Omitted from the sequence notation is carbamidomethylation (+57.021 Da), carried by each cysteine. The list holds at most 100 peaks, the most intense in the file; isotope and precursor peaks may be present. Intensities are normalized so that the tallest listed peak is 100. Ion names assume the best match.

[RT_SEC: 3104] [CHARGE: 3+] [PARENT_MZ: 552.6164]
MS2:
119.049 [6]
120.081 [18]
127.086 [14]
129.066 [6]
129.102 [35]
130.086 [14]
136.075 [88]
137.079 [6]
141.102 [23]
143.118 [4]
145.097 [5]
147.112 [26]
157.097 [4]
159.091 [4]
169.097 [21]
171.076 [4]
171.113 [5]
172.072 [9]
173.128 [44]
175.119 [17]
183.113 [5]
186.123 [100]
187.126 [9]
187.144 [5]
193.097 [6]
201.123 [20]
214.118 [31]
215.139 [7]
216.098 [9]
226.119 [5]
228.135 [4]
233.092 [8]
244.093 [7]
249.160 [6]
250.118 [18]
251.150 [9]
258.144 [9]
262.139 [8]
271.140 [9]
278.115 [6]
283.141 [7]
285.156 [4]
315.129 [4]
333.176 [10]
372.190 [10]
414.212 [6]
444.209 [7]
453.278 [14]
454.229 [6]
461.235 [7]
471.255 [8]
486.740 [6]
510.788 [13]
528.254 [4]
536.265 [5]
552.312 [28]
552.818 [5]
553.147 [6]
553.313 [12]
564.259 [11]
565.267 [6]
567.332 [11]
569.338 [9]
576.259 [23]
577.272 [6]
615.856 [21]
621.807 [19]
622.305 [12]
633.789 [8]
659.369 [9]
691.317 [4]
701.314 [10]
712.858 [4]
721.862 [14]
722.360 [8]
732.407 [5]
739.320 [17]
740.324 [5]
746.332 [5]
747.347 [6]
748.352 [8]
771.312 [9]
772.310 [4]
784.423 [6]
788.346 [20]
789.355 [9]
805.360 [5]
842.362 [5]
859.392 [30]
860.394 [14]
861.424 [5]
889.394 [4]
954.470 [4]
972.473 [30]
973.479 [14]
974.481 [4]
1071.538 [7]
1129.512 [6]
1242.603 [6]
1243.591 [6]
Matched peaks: 129.10 [y1-H2O] | 130.09 [y1-NH3] | 147.11 [y1] | 186.12 [a2] | 187.13 [a2 isotope] | 214.12 [b2] | 258.14 [y2-H2O] | 271.14 [internal GNV] | 283.14 [b3-H2O] | 285.16 [internal LGN] | 372.19 [y3-H2O] | 454.23 [b5-NH3] | 471.26 [b5] | 486.74 [y9^2] | 564.26 [y5] | 565.27 [y5 isotope] | 621.81 [y12^2] | 622.31 [y12^2 isotope] | 701.31 [y6] | 712.86 [y14-H2O^2] | 721.86 [y14^2] | 722.36 [y14^2 isotope] | 788.35 [y7] | 789.36 [y7 isotope] | 842.36 [y8-NH3] | 859.39 [y8] | 860.39 [y8 isotope] | 954.47 [y9-H2O] | 972.47 [y9] | 973.48 [y9 isotope] | 974.48 [y9 2nd isotope] | 1071.54 [y10] | 1242.60 [y12]
Hits:
* NVSLGNVLASHSSNEK, probability 99%
Modifications: none | Mass error: -0.1 ppm | Bonds covered: 10 of 15 | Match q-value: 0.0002 | Measured neutral mass: 1654.827 Da
Probable co-eluting peptide: NYLHYNLYDQADK, charge 3, m/z 552.93; its peaks: 262.14 [y2] | 278.12 [b2] | 333.18 [y3] | 461.24 [y4] | 528.25 [b4] | 576.26 [y5] | 691.32 [b5] | 739.32 [y6] | 805.36 [b6] | 1129.51 [y9]

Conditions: The protease here was trypsin. Acquisition: HCD on Q Exactive HF-X.